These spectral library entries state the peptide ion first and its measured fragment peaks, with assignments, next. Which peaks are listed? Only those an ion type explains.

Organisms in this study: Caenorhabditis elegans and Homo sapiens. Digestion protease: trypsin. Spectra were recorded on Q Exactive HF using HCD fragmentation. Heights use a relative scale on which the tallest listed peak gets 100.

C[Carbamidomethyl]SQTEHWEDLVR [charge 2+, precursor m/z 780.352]
110.0717	53	immonium H
175.1190	100	y1
248.0702	30	b2
257.1610	67	y2-NH3
274.1870	37	y2
387.2716	79	y3
477.7450	33	y7++
502.2988	29	y4
631.3442	43	y5
648.3075	28	y10-NH3++
817.4221	97	y6
954.4817	89	y7
1083.5199	41	y8
1184.5723	56	y9
Confidence: almost certain, 99%

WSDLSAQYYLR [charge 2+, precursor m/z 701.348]
136.0758	100	immonium Y
159.0918	74	immonium W
175.1193	29	y1
389.1449	16	b3
813.4280	20	y6
900.4594	32	y7
1128.5692	19	y9
1215.6041	20	y10
Confidence: almost certain, 99%